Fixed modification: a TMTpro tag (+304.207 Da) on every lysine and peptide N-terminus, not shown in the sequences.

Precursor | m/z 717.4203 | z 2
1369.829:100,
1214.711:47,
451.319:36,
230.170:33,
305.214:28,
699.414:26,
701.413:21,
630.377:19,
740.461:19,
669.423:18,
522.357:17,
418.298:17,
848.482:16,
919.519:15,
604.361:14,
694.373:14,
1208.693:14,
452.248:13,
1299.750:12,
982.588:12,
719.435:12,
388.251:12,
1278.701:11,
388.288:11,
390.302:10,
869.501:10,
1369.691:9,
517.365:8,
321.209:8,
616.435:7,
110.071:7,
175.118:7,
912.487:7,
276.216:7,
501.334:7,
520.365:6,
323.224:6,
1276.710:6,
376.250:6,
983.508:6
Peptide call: M[Oxidation]LEAFAK (prob. 99%)
Mods: oxidation on M1
Theoretical neutral mass: 1432.8245 Da
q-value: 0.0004
Source protein: Peroxisomal carnitine O-octanoyltransferase (Crot, Q9DC50)
Organism: Mus musculus
Precursor neutral mass: 1432.826 Da
Peak identities:
  451.319 y1
  305.214 whole tag
  701.413 b4-CH4SO
  630.377 b3-CH4SO
  740.461 y4
  669.423 y3
  522.357 y2
  848.482 b5-CH4SO
  919.519 b6-CH4SO
  694.373 b3
  452.248 b1
  982.588 y6
  869.501 y5
  912.487 b5
  501.334 b2-CH4SO
  983.508 b6

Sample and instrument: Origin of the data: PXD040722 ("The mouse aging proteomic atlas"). Sampled organism(s): Mus musculus. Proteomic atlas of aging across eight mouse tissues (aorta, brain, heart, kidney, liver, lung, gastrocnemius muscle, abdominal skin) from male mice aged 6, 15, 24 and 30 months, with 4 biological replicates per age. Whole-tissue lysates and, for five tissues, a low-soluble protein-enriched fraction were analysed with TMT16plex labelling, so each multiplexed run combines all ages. Digested with trypsin. Acquisition instrument: Orbitrap Fusion Lumos.